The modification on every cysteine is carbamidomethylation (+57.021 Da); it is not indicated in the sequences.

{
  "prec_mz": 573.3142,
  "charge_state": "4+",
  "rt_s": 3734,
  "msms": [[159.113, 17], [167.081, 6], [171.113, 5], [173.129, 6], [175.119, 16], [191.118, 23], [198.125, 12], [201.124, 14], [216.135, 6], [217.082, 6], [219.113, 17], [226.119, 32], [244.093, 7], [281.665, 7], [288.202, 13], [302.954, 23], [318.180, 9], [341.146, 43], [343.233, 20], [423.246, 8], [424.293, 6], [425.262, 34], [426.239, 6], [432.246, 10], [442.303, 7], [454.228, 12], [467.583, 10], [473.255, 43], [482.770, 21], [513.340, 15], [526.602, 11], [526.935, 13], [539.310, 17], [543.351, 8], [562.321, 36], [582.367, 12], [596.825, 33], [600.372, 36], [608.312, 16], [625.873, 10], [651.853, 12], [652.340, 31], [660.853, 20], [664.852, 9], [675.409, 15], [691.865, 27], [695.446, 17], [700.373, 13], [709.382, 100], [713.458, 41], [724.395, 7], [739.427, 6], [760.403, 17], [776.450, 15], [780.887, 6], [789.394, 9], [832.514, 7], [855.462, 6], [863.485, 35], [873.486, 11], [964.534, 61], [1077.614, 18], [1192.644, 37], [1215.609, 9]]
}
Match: LSKLTGICPQDITSTLHHLR, confident, 99%
Modifications: only the fixed ones; Calculated mass: 2289.2263 Da; Precursor mass error: +0.6 ppm; Bond coverage: 17 of 19; Protein match: Histone acetyltransferase KAT6A (KAT6A, Q92794)
Peak identities:
171.113,int. GI
173.129,a2
175.119,y1
198.125,int. PQ-CO
201.124,b2
216.135,int. SK
226.119,int. PQ
244.093,int. QD
281.665,y4++
288.202,y2
341.146,int. PQD
343.233,int. KLT
424.293,b4-H2O
425.262,y3
432.246,y7++
442.303,b4
454.228,int. PQDI
473.255,y12+++
482.770,y8++
526.602,y13+++
526.935,y13+++ iso1
539.310,y9++
543.351,b5
562.321,y4
582.367,b6-H2O
596.825,y10++
600.372,b6
651.853,y11-H2O++
652.340,y11-NH3++
660.853,y11++
675.409,y5
695.446,b7-H2O
700.373,y12-H2O++
709.382,y12++
713.458,b7
776.450,y6
780.887,y13-NH3++
789.394,y13++
863.485,y7
873.486,b8
964.534,y8
1077.614,y9
1192.644,y10

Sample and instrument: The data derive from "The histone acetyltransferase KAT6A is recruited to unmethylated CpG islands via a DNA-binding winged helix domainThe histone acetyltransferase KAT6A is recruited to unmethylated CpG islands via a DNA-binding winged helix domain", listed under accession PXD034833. organism=Homo sapiens. Digestion enzyme: trypsin. The mass spectrometer used was Q Exactive HF, with HCD as the fragmentation method.